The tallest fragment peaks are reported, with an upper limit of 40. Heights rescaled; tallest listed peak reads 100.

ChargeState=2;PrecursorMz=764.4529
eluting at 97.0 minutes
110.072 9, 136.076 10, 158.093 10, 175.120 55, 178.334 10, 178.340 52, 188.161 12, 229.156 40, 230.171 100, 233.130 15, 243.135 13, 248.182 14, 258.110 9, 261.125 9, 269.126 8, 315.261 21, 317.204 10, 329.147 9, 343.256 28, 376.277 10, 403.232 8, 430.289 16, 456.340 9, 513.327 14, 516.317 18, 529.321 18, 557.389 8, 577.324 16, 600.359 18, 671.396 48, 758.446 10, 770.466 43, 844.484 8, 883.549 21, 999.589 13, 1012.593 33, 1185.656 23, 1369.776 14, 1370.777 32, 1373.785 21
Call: (tmt)-LGEAAVLEIVER
Probability correct: 0.99
Calculated mass: 1526.8871 Da; Matched intensity: 60%; Bonds covered: 9 of 11; Organism: Homo sapiens; Precursor neutral mass: 1526.891 Da
Peaks accounted for: 158.093 (y1-NH3); 175.120 (y1); 230.171 (cleaved tag); 243.135 (int. LE); 258.110 (int. GEA); 315.261 (a1); 329.147 (int. GEAA); 343.256 (b1); 403.232 (y3); 516.317 (y4); 529.321 (b3); 600.359 (b4); 671.396 (b5); 758.446 (y6); 770.466 (b6); 883.549 (b7); 999.589 (y9); 1012.593 (b8); 1185.656 (y11)

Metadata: The study covers Homo sapiens and Rattus norvegicus. The digest was prepared with trypsin. Run on Orbitrap Fusion Lumos, fragmented with HCD.